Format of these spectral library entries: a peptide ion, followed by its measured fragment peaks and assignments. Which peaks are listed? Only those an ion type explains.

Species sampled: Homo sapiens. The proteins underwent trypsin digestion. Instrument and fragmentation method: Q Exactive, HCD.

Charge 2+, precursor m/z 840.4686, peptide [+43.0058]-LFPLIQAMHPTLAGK
110.071:6.3 "imm H";120.081:100.0 "imm F";129.102:50.8 "a1+";130.086:4.9 "y1-NH3+";147.113:6.5 "y1+";
157.097:32.2 "b1+";183.149:71.8 "internal PL-CO";186.124:5.4 "y2-H2O+";187.144:6.1 "internal TL-CO";204.135:16.5 "y2+";
211.144:71.4 "internal PL";215.139:5.7 "internal TL";217.133:18.1 "internal FP-CO";245.128:20.6 "internal FP";275.171:16.8 "y3+";
304.165:27.3 "b2+";324.228:15.4 "internal PLI";358.210:4.9 "internal FPL";383.229:6.3 "internal PTLA";388.256:11.0 "y4+";
401.217:15.3 "b3+";514.301:5.0 "b4+";586.355:33.4 "y6+";705.406:5.8 "y7-H2O+";723.412:13.0 "y7+";
925.495:11.5 "y9+";1036.523:5.6 "y10-NH3+"
Posterior probability: 90%

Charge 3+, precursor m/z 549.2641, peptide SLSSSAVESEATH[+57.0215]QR
110.071:1.7 "imm H";143.118:4.8 "internal AV-CO";147.076:1.4 "internal SS-CO";157.061:4.5 "internal SS-H2O";159.077:3.2 "internal SA";
171.113:2.8 "internal AV";173.129:100.0 "a2+";175.072:2.8 "internal SS";175.119:5.9 "y1+";201.123:18.9 "b2+";
229.118:1.5 "internal VE";240.135:1.2 "internal SAV-H2O";258.145:1.6 "internal SAV";303.177:8.4 "y2+";333.140:3.3 "internal SSSA";
443.213:2.6 "y7++";497.258:6.6 "y3+";498.727:1.2 "y8-H2O++";507.732:2.8 "y8++";592.784:1.4 "y10++";
598.307:5.1 "y4+";636.297:1.5 "y11++";669.342:8.6 "y5+";723.333:3.3 "y13++";798.385:3.0 "y6+";
885.415:13.1 "y7+";996.452:1.6 "y8-H2O+";1014.464:8.9 "y8+";1113.524:1.6 "y9+"
Posterior probability: 90%